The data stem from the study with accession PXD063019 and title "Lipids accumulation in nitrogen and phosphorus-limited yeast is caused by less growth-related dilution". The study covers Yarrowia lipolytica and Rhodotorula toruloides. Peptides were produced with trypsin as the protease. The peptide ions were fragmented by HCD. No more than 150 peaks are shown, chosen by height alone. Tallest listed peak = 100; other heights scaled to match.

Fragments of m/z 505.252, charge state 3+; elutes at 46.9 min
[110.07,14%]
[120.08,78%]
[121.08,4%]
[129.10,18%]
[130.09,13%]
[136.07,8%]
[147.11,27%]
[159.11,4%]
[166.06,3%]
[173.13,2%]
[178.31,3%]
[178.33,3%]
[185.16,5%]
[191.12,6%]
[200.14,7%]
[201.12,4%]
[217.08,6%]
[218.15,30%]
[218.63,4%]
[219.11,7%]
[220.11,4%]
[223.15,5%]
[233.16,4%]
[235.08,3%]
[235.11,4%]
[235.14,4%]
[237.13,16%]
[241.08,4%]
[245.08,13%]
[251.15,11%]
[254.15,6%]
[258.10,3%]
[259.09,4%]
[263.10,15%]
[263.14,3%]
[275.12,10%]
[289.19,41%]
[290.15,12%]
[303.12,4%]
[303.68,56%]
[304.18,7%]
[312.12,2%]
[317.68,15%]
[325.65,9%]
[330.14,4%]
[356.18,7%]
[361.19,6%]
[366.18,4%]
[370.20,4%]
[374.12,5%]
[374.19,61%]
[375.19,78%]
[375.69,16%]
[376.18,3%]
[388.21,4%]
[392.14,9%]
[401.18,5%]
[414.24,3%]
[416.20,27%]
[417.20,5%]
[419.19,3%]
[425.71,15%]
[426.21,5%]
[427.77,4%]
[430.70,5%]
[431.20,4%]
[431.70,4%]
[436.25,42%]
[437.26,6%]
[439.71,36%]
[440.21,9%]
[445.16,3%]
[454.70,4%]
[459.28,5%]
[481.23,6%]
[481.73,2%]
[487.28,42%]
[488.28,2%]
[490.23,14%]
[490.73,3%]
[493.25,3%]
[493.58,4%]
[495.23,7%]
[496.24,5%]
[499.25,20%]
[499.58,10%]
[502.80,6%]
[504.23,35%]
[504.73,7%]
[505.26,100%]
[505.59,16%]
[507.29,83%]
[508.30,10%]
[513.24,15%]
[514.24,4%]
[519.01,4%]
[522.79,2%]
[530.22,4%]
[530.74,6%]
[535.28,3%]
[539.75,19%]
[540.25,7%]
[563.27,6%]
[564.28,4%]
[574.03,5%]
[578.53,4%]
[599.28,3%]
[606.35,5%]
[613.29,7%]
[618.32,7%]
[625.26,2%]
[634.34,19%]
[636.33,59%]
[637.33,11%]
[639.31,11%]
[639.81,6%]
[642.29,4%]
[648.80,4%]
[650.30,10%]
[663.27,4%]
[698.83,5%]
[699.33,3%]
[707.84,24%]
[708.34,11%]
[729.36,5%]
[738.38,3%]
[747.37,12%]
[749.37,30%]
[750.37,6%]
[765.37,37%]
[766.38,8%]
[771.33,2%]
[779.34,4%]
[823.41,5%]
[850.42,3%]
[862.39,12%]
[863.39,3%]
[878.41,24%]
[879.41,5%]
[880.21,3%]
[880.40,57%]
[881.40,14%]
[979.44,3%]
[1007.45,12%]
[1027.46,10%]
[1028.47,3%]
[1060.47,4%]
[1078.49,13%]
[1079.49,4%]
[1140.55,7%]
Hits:
1. VHHLFDEEAFAAK | 99%
Modifications: none
Elemental formula: C70H100N18O20
Theoretical neutral mass: 1512.7361 Da
Residues the ladder does not order: none
Interpreted peaks: 110.07 is imm H | 120.08 is imm F | 121.08 is imm F isotope | 129.10 is y1-H2O | 130.09 is y1-NH3 | 147.11 is y1 | 191.12 is internal-AF-CO | 200.14 is y2-H2O | 201.12 is y2-NH3 | 217.08 is internal-DE-CO | 218.15 is y2 | 218.63 is y4(2+) | 219.11 is internal-AF | 223.15 is internal-HL-CO | 235.11 is internal-FD-CO | 237.13 is b2 | 241.08 is internal-EE-H2O | 245.08 is internal-DE | 251.15 is internal-HL | 254.15 is y5(2+) | 259.09 is internal-EE | 263.10 is internal-FD | 275.12 is internal-HH | 289.19 is y3 | 290.15 is internal-AFA | 317.68 is b5(2+) | 356.18 is b3-H2O | 366.18 is b6-H2O(2+) | 374.19 is b3 | 375.19 is b6(2+) | 375.69 is b6(2+) isotope | 376.18 is internal-LFD | 388.21 is internal-HHL | 392.14 is internal-FDE | 419.19 is internal-EAFA | 430.70 is b7-H2O(2+) | 436.25 is y4 | 437.26 is y4 isotope | 439.71 is b7(2+) | 440.21 is b7(2+) isotope | 445.16 is internal-DEEA | 459.28 is a4 | 487.28 is b4 | 488.28 is b4 isotope | 495.23 is b8-H2O(2+) | 499.25 is parent-H2O(3+) | 499.58 is parent-H2O(3+) isotope | 507.29 is y5 | 508.30 is y5 isotope | 513.24 is internal-HLFD | 514.24 is internal-HLFD isotope | 530.74 is b9-H2O(2+) | 535.28 is internal-HHLF | 539.75 is b9(2+) | 540.25 is b9(2+) isotope | 606.35 is a5 | 613.29 is b10(2+) | 618.32 is y6-H2O | 634.34 is b5 | 636.33 is y6 | 637.33 is y6 isotope | 639.31 is y11(2+) | 639.81 is y11(2+) isotope | 648.80 is b11(2+) | 698.83 is y12-H2O(2+) | 707.84 is y12(2+) | 708.34 is y12(2+) isotope | 749.37 is b6 | 750.37 is b6 isotope | 765.37 is y7 | 766.38 is y7 isotope | 850.42 is a7 | 862.39 is y8-H2O | 863.39 is y8-H2O isotope | 878.41 is b7 | 879.41 is b7 isotope | 880.40 is y8 | 881.40 is y8 isotope | 1007.45 is b8 | 1027.46 is y9 | 1028.47 is y9 isotope | 1060.47 is b9-H2O | 1078.49 is b9 | 1079.49 is b9 isotope | 1140.55 is y10